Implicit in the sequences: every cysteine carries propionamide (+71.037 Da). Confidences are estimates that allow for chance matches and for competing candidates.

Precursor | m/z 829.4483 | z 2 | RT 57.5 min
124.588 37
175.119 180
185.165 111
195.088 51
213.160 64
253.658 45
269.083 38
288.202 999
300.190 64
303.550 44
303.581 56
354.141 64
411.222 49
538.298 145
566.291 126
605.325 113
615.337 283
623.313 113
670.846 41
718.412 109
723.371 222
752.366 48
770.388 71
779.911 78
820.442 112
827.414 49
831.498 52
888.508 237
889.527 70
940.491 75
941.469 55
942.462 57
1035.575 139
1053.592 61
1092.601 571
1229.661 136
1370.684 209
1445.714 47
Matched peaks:
mz,ion
175.119,y1 +R
288.202,y2 +I
605.325,y5 +TTD
718.412,y6 +I
831.498,y7 +L
888.508,y8 +G
1035.575,y9 +F
1092.601,y10 +G
1229.661,y11 +H
615.337,y11++
1445.714,y13 +SE
723.371,y13++
779.911,y14++ +L
213.160,b2 +VL
300.190,b3 +S
566.291,b5 +EH
623.313,b6 +G
770.388,b7 +F
827.414,b8 +G
940.491,b9 +L
1053.592,b10 +I
1370.684,b13 +TTD
538.298,y10-NH3++
670.846,y12-H2O++
411.222,b4-H2O
752.366,b7-H2O
185.165,a2
820.442,p-H2O++
195.088,internal HG
354.141,internal SEH
Ranked matches:
1. VLSEHGFGLITTDIR (confidence 0.99)
Theoretical neutral mass: 1656.8835 Da
Precursor mass error: -0.9 ppm
Bonds covered: 12 of 14
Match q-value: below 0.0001
From protein: Mitochondrial peptide methionine sulfoxide reductase (MSRA, P54149)
Protein positions: 180-194
Species: Bos taurus
Measured neutral mass: 1656.882 Da
Order taken from the database: T11-D13

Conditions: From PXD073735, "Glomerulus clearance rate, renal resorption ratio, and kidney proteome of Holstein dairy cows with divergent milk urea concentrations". The biological material was derived from Bos taurus. The sample: strain: German Holstein; material: kidney cortex and medulla; medium: total mixed ration, 15% crude protein. Protease for the digest: trypsin. The data come from Q Exactive HF.